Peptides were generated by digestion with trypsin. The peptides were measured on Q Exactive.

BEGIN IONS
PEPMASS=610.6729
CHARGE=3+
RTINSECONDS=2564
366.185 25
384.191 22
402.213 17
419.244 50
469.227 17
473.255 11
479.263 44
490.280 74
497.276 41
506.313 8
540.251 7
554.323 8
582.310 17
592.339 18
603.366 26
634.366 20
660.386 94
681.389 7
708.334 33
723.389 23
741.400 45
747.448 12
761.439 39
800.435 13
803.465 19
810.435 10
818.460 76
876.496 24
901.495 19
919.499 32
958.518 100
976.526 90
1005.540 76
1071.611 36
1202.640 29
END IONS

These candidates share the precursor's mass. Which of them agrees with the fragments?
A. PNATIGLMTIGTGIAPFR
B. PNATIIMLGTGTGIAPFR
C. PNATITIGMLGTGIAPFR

Best fit: B

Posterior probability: 99%
Peak identities: b4-H2O = 366.185 | b4 = 384.191 | y3-NH3 = 402.213 | y3 = 419.244 | y4-NH3 = 473.255 | b5-H2O = 479.263 | y4 = 490.280 | b5 = 497.276 | b6-H2O = 592.339 | y5 = 603.366 | y6 = 660.386 | b7-H2O = 723.389 | b7 = 741.400 | y7 = 761.439 | y8-H2O = 800.435 | y8 = 818.460 | y9-H2O = 901.495 | y9 = 919.499 | y10-H2O = 958.518 | y10 = 976.526 | y11-H2O = 1071.611 | y12-H2O = 1202.640